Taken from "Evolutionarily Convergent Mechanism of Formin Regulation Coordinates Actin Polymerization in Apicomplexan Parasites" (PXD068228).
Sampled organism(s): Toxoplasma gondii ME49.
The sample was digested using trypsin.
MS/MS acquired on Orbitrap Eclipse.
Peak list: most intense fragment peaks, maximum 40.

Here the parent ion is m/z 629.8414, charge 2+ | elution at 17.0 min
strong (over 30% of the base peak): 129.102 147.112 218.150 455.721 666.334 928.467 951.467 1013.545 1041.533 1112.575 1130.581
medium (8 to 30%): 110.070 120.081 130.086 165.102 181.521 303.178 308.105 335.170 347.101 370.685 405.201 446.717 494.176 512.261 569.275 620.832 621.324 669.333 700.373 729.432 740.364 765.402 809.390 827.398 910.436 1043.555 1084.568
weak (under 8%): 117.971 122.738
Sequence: RGPSAEAASTLAK
Probability correct: 90%
Elemental formula: C52H91N17O19; Theoretical neutral mass: 1257.6677 Da; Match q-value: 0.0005; Organism: Toxoplasma gondii
Fragment ions:
  147.112 y1 +K
  218.150 y2 +A
  669.333 b7
  335.170 b7++
  740.364 b8 +A
  370.685 b8++
  827.398 b9 +S
  1041.533 b11 +TL
  1112.575 b12 +A
  129.102 y1-H2O
  130.086 y1-NH3
  1084.568 y12-H2O
  809.390 b9-H2O
  405.201 b9-H2O++
  910.436 b10-H2O
  455.721 b10-H2O++
  512.261 b11-H2O++
  620.832 prec-H2O++
  621.324 prec-NH3++
Apparently also in the isolation window: FC[+57.0215]GEVPHEQR (2+), giving y2 303.178, b2 308.105, y4 569.275, y5 666.334, y6 765.402, y8 951.467